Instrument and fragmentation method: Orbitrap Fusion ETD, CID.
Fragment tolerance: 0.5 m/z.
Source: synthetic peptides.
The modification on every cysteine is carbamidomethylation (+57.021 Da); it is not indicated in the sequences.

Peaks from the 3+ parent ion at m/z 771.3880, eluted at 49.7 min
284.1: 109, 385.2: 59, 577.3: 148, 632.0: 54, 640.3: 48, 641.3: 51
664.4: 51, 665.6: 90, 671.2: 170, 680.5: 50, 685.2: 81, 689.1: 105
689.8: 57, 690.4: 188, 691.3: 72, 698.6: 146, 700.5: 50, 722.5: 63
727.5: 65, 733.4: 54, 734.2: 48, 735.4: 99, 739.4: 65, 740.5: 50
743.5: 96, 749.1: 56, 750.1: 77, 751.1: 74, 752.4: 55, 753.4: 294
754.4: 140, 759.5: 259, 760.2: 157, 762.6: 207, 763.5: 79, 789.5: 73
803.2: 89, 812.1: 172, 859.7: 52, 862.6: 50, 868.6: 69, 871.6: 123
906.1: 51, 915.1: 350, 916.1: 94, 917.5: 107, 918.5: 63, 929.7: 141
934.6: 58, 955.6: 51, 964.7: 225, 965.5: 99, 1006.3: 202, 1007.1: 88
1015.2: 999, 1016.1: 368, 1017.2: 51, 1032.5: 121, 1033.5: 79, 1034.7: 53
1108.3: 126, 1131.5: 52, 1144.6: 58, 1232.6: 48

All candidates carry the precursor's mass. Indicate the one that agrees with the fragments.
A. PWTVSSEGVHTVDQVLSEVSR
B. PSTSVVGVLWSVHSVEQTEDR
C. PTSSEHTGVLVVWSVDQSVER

Pick A, PWTVSSEGVHTVDQVLSEVSR. The matched b and y ions number 22 for A, 3 for B and 5 for C.

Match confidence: 0.99
Identified fragments: 1015.2 = y19^2+; 915.1 = y17^2+; 753.4 = b14-H2O^2+; 964.7 = y18^2+; 762.6 = b14^2+; 690.4 = y6; 812.1 = b15^2+; 577.3 = y5; 698.6 = b13^2+; 1108.3 = y20^2+; 871.6 = y16^2+; 1032.5 = y9; 284.1 = b2; 917.5 = y8; 735.4 = y13^2+; 685.2 = y12^2+; 1033.5 = y9 isotope; 789.5 = y7; 691.3 = y6 isotope; 868.6 = b16^2+; 918.5 = y8 isotope; 385.2 = b3; 1131.5 = y10; 640.3 = b6-H2O; 1232.6 = y11